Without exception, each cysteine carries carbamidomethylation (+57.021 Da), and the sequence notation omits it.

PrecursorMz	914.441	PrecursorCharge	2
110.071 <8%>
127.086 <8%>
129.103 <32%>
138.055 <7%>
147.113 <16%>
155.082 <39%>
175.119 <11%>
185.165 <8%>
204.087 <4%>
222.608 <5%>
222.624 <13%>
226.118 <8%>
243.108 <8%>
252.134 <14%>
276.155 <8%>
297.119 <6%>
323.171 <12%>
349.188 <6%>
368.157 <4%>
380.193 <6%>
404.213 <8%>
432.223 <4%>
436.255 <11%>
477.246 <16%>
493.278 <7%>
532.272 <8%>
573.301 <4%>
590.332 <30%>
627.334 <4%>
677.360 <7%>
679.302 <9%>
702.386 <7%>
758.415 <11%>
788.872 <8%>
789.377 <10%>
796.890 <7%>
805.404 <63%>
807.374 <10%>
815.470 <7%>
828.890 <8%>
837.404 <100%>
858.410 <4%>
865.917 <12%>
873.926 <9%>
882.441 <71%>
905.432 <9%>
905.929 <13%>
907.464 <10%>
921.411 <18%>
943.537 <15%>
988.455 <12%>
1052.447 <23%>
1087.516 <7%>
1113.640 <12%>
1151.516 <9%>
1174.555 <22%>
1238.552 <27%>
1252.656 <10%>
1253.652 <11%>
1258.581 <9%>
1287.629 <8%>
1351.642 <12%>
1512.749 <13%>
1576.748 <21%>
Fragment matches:
- 147.113: y1+
- 276.155: y2+
- 404.213: y3+
- 532.272: y4+
- 679.302: y5+
- 807.374: y6+
- 921.411: y7+
- 1052.447: y8+
- 1151.516: y9+
- 1238.552: y10+
- 1351.642: y11+
- 1576.748: y13+
- 788.872: y13++
- 837.404: y14++
- 865.917: y15++
- 155.082: b2+
- 252.134: b3+
- 349.188: b4+
- 477.246: b5+
- 590.332: b6+
- 677.360: b7+
- 907.464: b9+
- 129.103: y1-H2O+
- 988.455: y8-CH4SO+
- 1087.516: y9-CH4SO+
- 1174.555: y10-CH4SO+
- 1512.749: y13-CH4SO+
- 805.404: y14-CH4SO++
- 828.890: y14-NH3++
- 573.301: b6-NH3+
- 758.415: b8-H2O+
- 127.086: a2+
- 882.441: parent-CH4SO++
- 905.432: parent-H2O++
- 905.929: parent-NH3++
- 226.118: int(PQ)
- 243.108: int(NQ)
- 323.171: int(PPQ)
- 380.193: int(GPPQ)
- 436.255: int(PPQL)
- 789.377: y13++ isotope
ID: PGPPQLSVMNQM(ox)QQEK [high]
Calculated monoisotopic mass: 1826.8655 Da; Explained intensity: 80%; Backbone bonds with an ion: 15 of 15; Species: Homo sapiens; Observed mass: 1826.867 Da

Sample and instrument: The sample was prepared from Homo sapiens. Experimental condition: material: bladder tissue; method: LC-MS/MS, Q Exactive HF. Proteins were subjected to digestion with trypsin. Frag. method: HCD.